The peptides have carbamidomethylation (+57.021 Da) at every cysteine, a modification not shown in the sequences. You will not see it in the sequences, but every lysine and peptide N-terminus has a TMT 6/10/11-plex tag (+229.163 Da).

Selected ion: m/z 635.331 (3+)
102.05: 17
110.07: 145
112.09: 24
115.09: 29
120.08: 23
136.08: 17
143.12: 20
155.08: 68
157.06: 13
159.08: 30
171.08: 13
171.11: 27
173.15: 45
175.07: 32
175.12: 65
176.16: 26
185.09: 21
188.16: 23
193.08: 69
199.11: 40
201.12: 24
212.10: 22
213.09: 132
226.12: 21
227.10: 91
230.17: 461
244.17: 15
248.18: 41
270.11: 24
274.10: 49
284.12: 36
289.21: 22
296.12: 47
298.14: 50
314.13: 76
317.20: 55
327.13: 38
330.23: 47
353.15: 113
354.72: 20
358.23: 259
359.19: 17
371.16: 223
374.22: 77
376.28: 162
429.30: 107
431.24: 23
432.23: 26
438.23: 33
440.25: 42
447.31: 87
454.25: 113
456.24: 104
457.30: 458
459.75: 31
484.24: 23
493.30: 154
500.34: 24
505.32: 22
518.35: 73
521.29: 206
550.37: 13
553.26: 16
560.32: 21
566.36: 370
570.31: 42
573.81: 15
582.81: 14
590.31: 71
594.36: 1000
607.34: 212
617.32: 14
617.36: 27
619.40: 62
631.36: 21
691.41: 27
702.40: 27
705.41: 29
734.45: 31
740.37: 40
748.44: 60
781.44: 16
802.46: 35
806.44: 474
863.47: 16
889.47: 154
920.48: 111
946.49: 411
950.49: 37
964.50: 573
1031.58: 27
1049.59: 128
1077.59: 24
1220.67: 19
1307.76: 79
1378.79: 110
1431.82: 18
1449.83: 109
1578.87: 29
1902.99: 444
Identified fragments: y(1) +K = 376.28, y(5) = 705.41, y(6) +P = 802.46, y(10)^2+ = 573.81, y(11)^2+ +S = 617.32, b(2) +AG = 358.23, b(4) +PD = 570.31, y(3)-17 = 560.32, y(4)-17 = 631.36, b(6)-18 = 740.37, a(2) = 330.23, immonium E = 102.05, intact tag = 230.17
Sequence: AGPDTSASGEPGANSK
Match probability: 0.90
Monoisotopic mass: 1902.9689 Da
Bonds covered: 7 of 15
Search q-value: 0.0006
From protein: Sphingomyelin phosphodiesterase 3 (SMPD3, Q9NY59)
Species: Homo sapiens
Observed mass: 1902.971 Da
Residues the ladder does not order: A1-G2, P3-D4, A7-E10, G12-S15

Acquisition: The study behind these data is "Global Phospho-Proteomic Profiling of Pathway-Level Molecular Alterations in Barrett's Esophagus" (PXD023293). Source organism: Homo sapiens. Recorded for this sample: material: esophageal biopsy; multiplexed: Barrett's esophagus, paired adjacent normal and non-Barrett's control biopsies. enzyme=trypsin. Recorded on Q Exactive HF-X. Fragments with a clear isotope pattern were recalculated as singly charged ions.